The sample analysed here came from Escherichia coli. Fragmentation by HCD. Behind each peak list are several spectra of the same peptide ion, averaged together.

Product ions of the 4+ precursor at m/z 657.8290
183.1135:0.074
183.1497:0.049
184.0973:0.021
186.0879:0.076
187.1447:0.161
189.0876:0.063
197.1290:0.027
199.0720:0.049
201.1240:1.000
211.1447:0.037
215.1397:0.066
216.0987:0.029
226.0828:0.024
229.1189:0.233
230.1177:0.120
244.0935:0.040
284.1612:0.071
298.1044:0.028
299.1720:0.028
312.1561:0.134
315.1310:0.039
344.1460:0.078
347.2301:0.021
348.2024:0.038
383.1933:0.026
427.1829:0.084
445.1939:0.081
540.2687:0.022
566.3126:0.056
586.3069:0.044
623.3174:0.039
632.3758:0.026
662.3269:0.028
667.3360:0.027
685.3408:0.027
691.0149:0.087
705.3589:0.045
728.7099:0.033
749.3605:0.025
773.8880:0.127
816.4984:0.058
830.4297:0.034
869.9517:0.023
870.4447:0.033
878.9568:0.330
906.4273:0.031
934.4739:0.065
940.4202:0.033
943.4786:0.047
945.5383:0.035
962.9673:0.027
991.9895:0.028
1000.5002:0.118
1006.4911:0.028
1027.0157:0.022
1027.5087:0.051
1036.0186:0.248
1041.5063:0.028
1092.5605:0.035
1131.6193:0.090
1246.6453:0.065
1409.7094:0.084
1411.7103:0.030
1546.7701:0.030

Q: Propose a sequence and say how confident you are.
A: DLDTIANEPLHYDWEALRESIK
P(correct): 0.99

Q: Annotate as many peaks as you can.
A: 183.1497 is PL-28 internal, 186.0879 is AN internal, 187.1447 is TI-28 internal, 197.1290 is TI-18 internal, 201.1240 is a_2, 211.1447 is PL internal, 215.1397 is TI internal, 216.0987 is NE-28 internal, 226.0828 is NE-18 internal, 229.1189 is b_2, 244.0935 is NE internal, 299.1720 is IAN internal, 315.1310 is ANE internal, 344.1460 is b_3, 347.2301 is y_3, 348.2024 is PLH internal, 427.1829 is b_4-18, 445.1939 is b_4, 540.2687 is b_5-18, 566.3126 is y_9(2+), 586.3069 is y_14(3+), 632.3758 is y_5, 667.3360 is y_16(3+), 691.0149 is y_17(3+), 705.3589 is y_11(2+), 728.7099 is y_18(3+), 773.8880 is y_12(2+), 816.4984 is y_7, 830.4297 is y_13(2+), 869.9517 is y_14-18(2+), 870.4447 is y_14-17(2+), 878.9568 is y_14(2+), 934.4739 is y_15-18(2+), 943.4786 is y_15(2+), 945.5383 is y_8, 991.9895 is y_16-17(2+), 1000.5002 is y_16(2+), 1027.0157 is y_17-18(2+), 1027.5087 is y_17-17(2+), 1036.0186 is y_17(2+), 1092.5605 is y_18(2+), 1131.6193 is y_9, 1246.6453 is y_10, 1409.7094 is y_11, 1546.7701 is y_12

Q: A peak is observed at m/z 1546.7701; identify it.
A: Ion y_12 is the peak at m/z 1546.7701: the last 12 residues (HYDWEALRESIK), charge 1+.

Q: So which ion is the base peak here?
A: The ion a_2 accounts for m/z 201.1240: the first 2 residues (DL), charge 1+, minus CO.

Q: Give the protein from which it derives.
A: Ribonucleoside-diphosphate reductase 1 subunit alpha (nrdA, P00452), residues 586 to 607.